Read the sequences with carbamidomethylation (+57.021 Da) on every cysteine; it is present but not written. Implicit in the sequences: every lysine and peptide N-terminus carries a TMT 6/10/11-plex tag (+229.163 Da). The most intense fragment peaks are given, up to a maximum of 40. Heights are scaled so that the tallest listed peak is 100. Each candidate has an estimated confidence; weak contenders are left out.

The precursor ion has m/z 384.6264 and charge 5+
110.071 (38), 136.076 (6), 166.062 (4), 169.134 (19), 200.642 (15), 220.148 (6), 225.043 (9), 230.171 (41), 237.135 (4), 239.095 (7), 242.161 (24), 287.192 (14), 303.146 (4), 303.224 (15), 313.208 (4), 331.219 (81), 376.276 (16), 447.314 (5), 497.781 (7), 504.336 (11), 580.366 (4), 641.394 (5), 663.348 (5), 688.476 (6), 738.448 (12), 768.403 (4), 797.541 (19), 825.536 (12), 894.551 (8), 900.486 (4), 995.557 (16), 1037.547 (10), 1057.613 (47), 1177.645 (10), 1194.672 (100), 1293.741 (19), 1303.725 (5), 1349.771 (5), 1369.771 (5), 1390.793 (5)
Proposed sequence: TPTPVHYRPHGAK, 0.99
Modified residues: only the fixed ones
Calculated mass: 1918.0943 Da
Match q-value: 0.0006
Taxon: Homo sapiens
Precursor neutral mass: 1918.096 Da
Peak annotations: 110.071 (Imm-H) | 136.076 (Imm-Y) | 230.171 (intact tag) | 237.135 (int. VH) | 303.224 (a1) | 331.219 (b1) | 376.276 (y1) | 447.314 (y2) | 504.336 (y3) | 641.394 (y4) | 738.448 (y5) | 894.551 (y6) | 1057.613 (y7) | 1177.645 (y8-NH3) | 1194.672 (y8) | 1293.741 (y9) | 1390.793 (y10)

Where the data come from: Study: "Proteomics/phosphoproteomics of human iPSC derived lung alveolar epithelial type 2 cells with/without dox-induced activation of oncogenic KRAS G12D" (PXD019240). Species of origin: Homo sapiens. Experimental condition: strain: iPSC line with NKX2-1 GFP and SFTPC tdTomato reporters; material: iPSC-derived alveolar epithelial type 2 cells; genotype: doxycycline-inducible KRAS G12D in AAVS1; extract: whole proteome; tmt mix: doxycycline vs vehicle. Proteolysis: trypsin. The peptides were measured on Q Exactive HF-X. The peak lists were processed by MaxQuant, which moves fragments of known charge to their 1+ m/z.